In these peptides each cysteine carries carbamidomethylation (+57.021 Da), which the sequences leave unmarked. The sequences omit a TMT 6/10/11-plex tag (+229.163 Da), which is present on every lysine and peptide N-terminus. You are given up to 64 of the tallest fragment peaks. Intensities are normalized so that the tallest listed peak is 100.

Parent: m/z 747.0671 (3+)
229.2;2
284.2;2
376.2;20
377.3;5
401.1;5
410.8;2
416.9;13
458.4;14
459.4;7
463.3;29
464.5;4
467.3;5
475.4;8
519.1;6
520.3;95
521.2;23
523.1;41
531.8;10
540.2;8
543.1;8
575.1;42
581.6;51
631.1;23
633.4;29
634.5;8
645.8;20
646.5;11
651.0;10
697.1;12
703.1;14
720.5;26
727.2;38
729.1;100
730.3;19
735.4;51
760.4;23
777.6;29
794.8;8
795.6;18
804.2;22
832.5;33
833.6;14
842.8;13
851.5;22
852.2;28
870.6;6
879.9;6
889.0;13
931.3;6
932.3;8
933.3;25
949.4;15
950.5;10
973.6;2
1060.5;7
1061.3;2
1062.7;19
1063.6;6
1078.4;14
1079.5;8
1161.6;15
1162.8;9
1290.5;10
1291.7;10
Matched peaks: 376.2 is y1 +K; 463.3 is y2 +S; 520.3 is y3 +G; 633.4 is y4 +L; 720.5 is y5 +S; 777.6 is y6 +G; 832.5 is b6; 416.9 is b6++; 467.3 is b7++ +T; 1062.7 is b8 +E; 531.8 is b8++; 1161.6 is b9 +V; 581.6 is b9++; 645.8 is b10++ +E; 703.1 is b11++ +N; 932.3 is b17++ or y16-H2O++; 377.3 is y1 iso1; 464.5 is y2 iso1; 521.2 is y3 iso1; 634.5 is y4 iso1; 833.6 is b6 iso1; 1063.6 is b8 iso1; 1162.8 is b9 iso1
Best match: GADFLVTEVENGGSLGSK with an M+1 precursor
ID confidence: fairly confident
Other candidates: EYFLS[Phospho]EIDEAKK - doubtful
The evidence is split between these peptides.
Chemical formula: C92[13C]8H162N22[15N]2O33; Theoretical neutral mass: 2237.1945 Da; Matched intensity: 42%; Backbone bonds with an ion: 12 of 17; Neutral mass: 2238.179 Da (M+1 peak)

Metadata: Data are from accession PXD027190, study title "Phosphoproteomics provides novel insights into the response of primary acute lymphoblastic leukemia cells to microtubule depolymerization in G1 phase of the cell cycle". The sample analysed here came from Homo sapiens. The sample: strain: ALL-5 primary acute lymphoblastic leukemia cells; material: cells (G1 phase, elutriated); health: acute lymphoblastic leukemia; medium: Iscove's Modified Dulbecco's Medium with supplements; extract: phosphopeptide enriched (TiO2 and Fe-NTA). Enzymatic digestion was performed using trypsin. Tandem mass spectra were obtained on Orbitrap Fusion Lumos. Fragment m/z values are accurate only to about 0.5.